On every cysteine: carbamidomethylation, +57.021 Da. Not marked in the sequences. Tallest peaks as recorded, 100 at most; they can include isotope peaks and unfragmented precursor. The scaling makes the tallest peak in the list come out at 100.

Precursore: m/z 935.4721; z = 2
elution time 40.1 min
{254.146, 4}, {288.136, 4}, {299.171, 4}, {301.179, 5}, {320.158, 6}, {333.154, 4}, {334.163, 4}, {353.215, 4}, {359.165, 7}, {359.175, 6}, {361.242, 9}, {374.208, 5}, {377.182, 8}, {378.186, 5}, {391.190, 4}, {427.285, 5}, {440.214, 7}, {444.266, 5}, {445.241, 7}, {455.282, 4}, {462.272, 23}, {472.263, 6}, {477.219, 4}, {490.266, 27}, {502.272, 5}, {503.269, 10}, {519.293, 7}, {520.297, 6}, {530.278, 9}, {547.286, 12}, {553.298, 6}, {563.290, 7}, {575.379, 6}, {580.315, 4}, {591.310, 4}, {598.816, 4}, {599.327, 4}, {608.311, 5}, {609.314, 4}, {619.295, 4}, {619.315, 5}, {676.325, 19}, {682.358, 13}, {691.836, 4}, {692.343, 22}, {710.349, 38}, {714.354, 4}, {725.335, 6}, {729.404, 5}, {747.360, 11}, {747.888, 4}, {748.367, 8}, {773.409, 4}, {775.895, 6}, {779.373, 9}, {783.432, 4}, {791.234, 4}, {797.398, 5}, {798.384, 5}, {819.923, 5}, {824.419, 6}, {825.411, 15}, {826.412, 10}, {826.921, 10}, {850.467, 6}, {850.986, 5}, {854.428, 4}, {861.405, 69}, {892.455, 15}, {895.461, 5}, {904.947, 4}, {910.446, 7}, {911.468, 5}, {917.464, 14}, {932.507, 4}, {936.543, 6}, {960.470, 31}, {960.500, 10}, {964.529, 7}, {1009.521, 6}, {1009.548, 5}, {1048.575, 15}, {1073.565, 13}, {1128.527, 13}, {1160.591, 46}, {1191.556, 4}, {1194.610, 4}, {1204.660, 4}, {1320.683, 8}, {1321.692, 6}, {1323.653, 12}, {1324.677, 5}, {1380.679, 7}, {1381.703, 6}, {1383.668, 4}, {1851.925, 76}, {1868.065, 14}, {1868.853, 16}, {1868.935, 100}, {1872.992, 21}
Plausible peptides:
1) AFTGLGYSLVNAGEESVR, probability 0.99
Formula: C82H128N22O28
Monoisotopic mass: 1868.9268 Da
Mass error: +1.5 ppm
Explained intensity: 39%
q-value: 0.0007
Protein match: TonB-dependent receptor (CCNA_01042, A0A0H3C705)
Position in protein: 639-656
Protein's organism: Caulobacter vibrioides
Termini: one end was not made by the enzyme
Ion assignments: 320.158 = b3 | 359.175 = b4-H2O | 377.182 = b4 | 462.272 = a5 | 490.266 = b5 | 519.293 = a6 | 547.286 = b6 | 676.325 = y6 | 682.358 = a7 | 692.343 = b7-H2O | 710.349 = b7 | 747.360 = y7 | 748.367 = y7 iso1 | 775.895 = y15++ | 779.373 = b8-H2O | 861.405 = y8 | 892.455 = b9-H2O | 960.470 = y9 | 1073.565 = y10 | 1160.591 = y11 | 1194.610 = b12 | 1323.653 = y12 | 1380.679 = b14

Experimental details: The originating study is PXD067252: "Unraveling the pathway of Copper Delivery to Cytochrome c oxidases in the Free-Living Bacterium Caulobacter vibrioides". Sample origin: Caulobacter vibrioides NA1000. Sample details: strain: NA1000; material: whole cells. Protease for the digest: trypsin. Instrument used: timsTOF Pro.